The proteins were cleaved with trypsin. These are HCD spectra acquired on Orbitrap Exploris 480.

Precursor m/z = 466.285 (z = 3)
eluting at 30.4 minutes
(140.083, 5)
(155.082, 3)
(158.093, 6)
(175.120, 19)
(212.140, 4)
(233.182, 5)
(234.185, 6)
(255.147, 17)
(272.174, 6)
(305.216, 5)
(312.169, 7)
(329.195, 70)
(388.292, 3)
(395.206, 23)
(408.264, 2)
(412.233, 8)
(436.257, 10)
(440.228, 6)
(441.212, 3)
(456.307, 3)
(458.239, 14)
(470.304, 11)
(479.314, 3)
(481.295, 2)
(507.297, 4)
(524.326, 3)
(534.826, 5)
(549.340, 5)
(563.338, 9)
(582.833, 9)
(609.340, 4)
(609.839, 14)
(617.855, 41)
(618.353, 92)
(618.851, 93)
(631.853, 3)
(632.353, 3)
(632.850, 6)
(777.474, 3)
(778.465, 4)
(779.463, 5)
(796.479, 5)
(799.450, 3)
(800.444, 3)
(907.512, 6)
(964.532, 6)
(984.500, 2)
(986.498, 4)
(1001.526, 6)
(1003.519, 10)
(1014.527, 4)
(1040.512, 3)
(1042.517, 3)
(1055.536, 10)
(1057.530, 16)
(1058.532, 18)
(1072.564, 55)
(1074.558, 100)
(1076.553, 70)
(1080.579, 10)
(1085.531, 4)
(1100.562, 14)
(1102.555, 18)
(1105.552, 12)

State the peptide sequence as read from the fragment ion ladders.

Precursor m/z 466.285, charge 3+, neutral mass 1395.833 Da.

y series, C-terminal end first, starting from the mass of water plus a proton (19.018):
y1 175.120: +156.102 = R
y2 272.174: +97.054 = P
y3 329.195: +57.021 = G
y4 458.239: +129.044 = E
Step from the last y ion to MH+: 938.60 = a gap of unknown composition

For the b series, read from the N-terminus and start from a proton (1.007):
b1 436.257: +435.250 = M with the terminal +304.21
b2 507.297: +71.040 = A

From b 507.297, y 458.239 and the neutral mass: 432.31 = K(+304.21)

The spectrum is assigned to [TMTpro]-MAK[TMTpro]EGPR, calculated mass 1395.815 Da.

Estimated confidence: high
Peaks accounted for: y(1)-NH3 at 158.093; y(1) at 175.120; y(2)-NH3 at 255.147; y(2) at 272.174; cleaved tag at 305.216; y(3)-NH3 at 312.169; y(3) at 329.195; a(1) at 408.264; b(1) at 436.257; y(4)-H2O at 440.228; y(4)-NH3 at 441.212; y(4) at 458.239; b(3) 2+ at 470.304; y(6) 2+ at 481.295; b(2) at 507.297; b(4) 2+ at 534.826; b(5) 2+ at 563.338